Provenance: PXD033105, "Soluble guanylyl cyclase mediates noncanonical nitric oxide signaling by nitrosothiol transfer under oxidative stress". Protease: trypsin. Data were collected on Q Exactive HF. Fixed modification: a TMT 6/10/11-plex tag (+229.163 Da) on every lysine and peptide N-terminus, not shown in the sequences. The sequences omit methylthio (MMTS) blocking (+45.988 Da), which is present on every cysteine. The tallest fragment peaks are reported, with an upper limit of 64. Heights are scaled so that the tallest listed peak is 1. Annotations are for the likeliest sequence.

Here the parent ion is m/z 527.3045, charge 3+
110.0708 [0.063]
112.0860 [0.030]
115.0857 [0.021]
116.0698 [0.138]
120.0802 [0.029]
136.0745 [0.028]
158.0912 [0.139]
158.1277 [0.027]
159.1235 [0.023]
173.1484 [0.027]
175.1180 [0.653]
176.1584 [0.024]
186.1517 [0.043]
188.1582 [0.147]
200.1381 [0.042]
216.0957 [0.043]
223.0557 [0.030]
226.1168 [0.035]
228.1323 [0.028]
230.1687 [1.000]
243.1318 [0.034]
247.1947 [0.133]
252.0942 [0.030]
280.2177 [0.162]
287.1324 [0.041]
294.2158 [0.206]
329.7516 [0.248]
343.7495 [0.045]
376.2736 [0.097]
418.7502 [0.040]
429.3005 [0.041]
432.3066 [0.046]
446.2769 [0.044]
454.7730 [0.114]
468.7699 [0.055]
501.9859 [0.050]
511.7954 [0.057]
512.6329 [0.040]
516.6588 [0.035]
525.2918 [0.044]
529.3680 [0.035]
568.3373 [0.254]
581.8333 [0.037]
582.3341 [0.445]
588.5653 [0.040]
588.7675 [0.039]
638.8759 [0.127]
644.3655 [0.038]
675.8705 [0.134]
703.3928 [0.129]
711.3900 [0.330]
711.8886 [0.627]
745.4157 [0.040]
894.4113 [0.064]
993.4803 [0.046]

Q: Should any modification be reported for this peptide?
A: Negative.

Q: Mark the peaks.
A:
mz,ion
175.1180,y1
644.3655,y5
745.4157,y6
894.4113,y7
993.4803,y8
294.2158,b1²⁺
343.7495,b2²⁺
468.7699,b4²⁺
582.3341,b6²⁺
638.8759,b7²⁺
703.3928,b8²⁺
158.0912,y1-NH3
287.1324,y2-NH3
112.0860,Imm-R-NH3
230.1687,intact tag

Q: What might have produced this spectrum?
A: KVCTNIIER (confidence 0.99)

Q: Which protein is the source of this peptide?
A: Myoferlin (Myof, Q69ZN7, Mus musculus), residues 407 to 415; it is shared, with other genes numbering 2.